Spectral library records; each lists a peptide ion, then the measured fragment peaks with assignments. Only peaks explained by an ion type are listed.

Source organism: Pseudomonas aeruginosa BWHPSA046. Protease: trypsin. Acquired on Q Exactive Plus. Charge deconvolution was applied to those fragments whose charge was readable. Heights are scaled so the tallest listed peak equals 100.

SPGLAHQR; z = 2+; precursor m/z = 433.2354
70.066: 39 [Imm-P], 86.097: 22 [Imm-L/I], 110.071: 8 [Imm-H], 127.087: 6 [internal-PG-CO],
155.081: 8 [internal-PG], 157.097: 35 [a2], 175.118: 15 [y1], 185.091: 16 [b2],
224.103: 7 [b3-H2O], 242.113: 22 [b3], 256.140: 6 [y4++], 303.177: 11 [y2],
440.235: 22 [y3], 511.272: 51 [y4], 624.357: 23 [y5], 681.377: 82 [y6],
778.429: 100 [y7]
Estimated confidence: confident